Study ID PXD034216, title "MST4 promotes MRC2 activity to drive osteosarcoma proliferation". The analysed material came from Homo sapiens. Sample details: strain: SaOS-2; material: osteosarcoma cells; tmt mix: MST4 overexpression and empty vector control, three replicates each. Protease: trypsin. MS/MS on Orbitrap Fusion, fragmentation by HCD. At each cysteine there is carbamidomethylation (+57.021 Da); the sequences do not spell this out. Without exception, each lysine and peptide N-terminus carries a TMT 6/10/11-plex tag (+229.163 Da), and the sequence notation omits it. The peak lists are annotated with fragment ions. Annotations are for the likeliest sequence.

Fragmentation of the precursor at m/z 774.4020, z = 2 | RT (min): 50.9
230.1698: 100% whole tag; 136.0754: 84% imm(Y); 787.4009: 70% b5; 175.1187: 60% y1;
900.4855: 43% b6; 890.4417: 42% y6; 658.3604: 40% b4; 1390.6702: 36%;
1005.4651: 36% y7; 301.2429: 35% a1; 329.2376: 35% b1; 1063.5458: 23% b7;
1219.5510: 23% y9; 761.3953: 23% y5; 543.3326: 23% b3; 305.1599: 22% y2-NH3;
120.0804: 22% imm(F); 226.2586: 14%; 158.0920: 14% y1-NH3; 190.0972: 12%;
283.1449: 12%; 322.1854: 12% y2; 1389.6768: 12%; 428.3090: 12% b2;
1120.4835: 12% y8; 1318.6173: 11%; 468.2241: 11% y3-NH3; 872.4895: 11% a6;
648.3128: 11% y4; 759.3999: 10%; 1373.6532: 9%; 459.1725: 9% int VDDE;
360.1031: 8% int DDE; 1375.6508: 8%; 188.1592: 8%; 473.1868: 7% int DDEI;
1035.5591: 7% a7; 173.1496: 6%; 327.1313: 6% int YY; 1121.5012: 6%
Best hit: VVDDEIYYFR (almost certain)
Mods: only the fixed ones
Elemental formula: C70[13C]4H107N14[15N]O21
Calculated mass: 1546.7870 Da
Precursor mass error: +1.5 ppm
Explained intensity: 85%
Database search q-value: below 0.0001
Protein match: Protein polybromo-1 (PBRM1, Q86U86)
Protein's organism: Homo sapiens
Residues whose order the peaks leave open: none